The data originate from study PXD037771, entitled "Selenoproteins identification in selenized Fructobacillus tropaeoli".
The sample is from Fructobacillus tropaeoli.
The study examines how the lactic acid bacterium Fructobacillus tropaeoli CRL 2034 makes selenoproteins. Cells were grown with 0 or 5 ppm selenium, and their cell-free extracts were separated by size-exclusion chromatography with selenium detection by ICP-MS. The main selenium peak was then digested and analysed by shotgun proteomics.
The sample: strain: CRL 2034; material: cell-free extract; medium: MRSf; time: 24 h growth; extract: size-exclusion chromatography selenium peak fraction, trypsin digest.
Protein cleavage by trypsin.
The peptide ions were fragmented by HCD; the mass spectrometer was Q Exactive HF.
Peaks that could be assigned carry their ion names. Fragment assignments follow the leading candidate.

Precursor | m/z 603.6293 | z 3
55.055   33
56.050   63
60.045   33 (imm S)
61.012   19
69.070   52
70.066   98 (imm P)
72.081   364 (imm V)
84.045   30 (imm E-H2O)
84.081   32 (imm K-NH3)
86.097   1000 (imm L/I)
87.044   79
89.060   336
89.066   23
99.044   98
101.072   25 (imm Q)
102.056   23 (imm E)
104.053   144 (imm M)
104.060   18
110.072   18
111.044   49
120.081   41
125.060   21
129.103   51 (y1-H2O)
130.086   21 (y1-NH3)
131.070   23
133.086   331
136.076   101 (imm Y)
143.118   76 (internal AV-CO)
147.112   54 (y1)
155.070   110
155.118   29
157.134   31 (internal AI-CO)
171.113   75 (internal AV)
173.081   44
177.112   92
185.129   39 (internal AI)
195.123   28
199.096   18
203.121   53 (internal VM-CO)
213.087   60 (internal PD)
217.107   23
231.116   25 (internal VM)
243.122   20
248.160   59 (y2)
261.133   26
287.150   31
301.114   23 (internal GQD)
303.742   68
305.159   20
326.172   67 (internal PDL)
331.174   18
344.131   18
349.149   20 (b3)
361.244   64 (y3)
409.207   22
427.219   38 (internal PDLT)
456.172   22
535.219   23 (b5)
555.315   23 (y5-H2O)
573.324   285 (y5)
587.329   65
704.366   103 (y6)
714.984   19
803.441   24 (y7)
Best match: YGQDAESAIAVMPDLTK 99%
Elemental formula: C78H125N19O28S
Monoisotopic mass: 1807.8662 Da
Backbone bonds with an ion: 8 of 16
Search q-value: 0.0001
Neutral mass: 1807.866 Da